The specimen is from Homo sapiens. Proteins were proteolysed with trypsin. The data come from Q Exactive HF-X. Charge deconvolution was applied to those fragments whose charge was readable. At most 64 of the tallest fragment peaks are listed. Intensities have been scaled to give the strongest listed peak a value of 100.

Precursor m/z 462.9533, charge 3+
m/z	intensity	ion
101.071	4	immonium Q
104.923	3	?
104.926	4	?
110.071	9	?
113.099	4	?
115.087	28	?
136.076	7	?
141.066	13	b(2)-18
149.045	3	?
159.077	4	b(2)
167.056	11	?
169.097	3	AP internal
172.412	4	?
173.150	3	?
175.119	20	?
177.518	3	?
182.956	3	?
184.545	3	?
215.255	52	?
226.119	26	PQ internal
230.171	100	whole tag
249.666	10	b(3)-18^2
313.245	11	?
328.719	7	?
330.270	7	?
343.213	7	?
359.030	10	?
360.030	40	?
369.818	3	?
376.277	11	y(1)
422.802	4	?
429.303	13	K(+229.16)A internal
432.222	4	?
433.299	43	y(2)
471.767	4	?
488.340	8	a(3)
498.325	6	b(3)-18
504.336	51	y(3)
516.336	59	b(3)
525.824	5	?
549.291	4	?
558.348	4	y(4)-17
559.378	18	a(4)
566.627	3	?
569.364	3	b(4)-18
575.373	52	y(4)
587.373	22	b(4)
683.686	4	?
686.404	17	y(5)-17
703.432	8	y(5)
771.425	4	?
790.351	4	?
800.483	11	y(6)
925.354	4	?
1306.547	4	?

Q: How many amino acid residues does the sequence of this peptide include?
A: It has 10 residues.

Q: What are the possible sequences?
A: GTK(+229.16)APQAAGK(+229.16)
Certainty: very high, 99%

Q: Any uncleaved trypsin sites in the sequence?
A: 1 in total, after K3.